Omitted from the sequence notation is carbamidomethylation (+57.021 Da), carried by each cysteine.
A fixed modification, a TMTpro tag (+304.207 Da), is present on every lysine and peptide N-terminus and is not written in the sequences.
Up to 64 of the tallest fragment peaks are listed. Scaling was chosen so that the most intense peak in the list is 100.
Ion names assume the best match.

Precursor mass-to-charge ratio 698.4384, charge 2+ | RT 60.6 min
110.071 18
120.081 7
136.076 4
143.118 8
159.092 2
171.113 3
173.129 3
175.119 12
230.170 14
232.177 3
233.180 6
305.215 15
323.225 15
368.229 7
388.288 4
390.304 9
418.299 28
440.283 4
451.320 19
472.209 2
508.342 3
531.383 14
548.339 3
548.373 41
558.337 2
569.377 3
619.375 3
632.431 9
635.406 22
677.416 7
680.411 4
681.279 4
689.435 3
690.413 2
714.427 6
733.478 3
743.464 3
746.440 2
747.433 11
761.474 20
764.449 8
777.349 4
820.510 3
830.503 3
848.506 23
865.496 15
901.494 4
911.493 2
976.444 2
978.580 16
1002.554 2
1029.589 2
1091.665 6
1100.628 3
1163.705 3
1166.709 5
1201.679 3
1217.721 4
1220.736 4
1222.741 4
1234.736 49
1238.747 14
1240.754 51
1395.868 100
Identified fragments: 1395.87: parent, 548.37: y(2), 418.30: b(1), 848.51: b(5), 635.41: y(3), 761.47: b(4), 451.32: y(1), 978.58: y(6), 865.50: y(5), 305.22: tag ion, 531.38: b(2), 390.30: a(1), 632.43: b(3), 764.45: y(4), 733.48: a(4), 820.51: a(5), 689.44: parent-H2O++, 743.46: b(4)-H2O, 746.44: y(4)-H2O
First choice: LLTESPK
Confidence: 99%
Theoretical neutral mass: 1394.8630 Da
Precursor mass error: -0.5 ppm
Backbone bonds with an ion: 6 of 6
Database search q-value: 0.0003

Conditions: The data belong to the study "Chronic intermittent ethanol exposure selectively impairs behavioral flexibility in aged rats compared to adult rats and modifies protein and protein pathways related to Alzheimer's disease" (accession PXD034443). Material from Rattus norvegicus was analysed. Sample conditions: material: hippocampus; time: young adult (8 weeks old at start); tmt mix: ethanol gavage and water gavage rats; fraction: 10. Proteolytic enzyme: trypsin. Instrument used: Q Exactive HF.